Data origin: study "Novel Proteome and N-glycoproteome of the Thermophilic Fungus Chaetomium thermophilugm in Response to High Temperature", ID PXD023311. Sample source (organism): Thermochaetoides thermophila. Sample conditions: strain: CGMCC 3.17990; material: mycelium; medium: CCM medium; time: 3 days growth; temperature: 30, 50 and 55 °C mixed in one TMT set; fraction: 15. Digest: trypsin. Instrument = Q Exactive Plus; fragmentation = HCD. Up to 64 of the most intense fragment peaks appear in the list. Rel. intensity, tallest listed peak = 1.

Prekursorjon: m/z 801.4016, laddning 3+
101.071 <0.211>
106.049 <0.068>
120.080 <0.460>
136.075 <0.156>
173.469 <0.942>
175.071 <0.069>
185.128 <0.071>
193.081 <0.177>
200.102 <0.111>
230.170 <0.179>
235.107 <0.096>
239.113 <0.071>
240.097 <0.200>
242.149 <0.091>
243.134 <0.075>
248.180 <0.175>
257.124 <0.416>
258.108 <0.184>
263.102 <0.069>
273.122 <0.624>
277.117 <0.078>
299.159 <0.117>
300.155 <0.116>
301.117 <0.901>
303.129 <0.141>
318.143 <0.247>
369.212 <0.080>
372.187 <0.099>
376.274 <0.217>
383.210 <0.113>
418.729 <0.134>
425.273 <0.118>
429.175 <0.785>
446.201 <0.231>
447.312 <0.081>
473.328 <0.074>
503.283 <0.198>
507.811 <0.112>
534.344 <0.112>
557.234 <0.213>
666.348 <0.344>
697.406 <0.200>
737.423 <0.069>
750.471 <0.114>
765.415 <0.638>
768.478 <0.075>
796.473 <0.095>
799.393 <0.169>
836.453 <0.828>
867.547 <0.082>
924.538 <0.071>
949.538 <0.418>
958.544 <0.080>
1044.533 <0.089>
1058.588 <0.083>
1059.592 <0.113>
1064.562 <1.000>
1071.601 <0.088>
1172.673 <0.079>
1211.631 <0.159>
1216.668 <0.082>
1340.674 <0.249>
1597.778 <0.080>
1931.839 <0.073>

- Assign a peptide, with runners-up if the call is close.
  (tmt)-LC(cam)YVALDFEQEIQTAAQSS, probable, 90%

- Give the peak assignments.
  y(1) at 106.049, y(2) at 193.081, b(2) at 503.283, b(3) at 666.348, b(4) at 765.415, b(5) at 836.453, b(6) at 949.538, b(7) at 1064.562, b(8) at 1211.631, b(9) at 1340.674, b(11) at 1597.778, y(2)-H2O at 175.071, y(3)-H2O at 303.129, a(4) at 737.423, internal ALD at 300.155, internal QTAA at 372.187, immonium Q at 101.071, immonium F at 120.080, immonium Y at 136.075, whole tag at 230.170

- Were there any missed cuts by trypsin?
  It has none.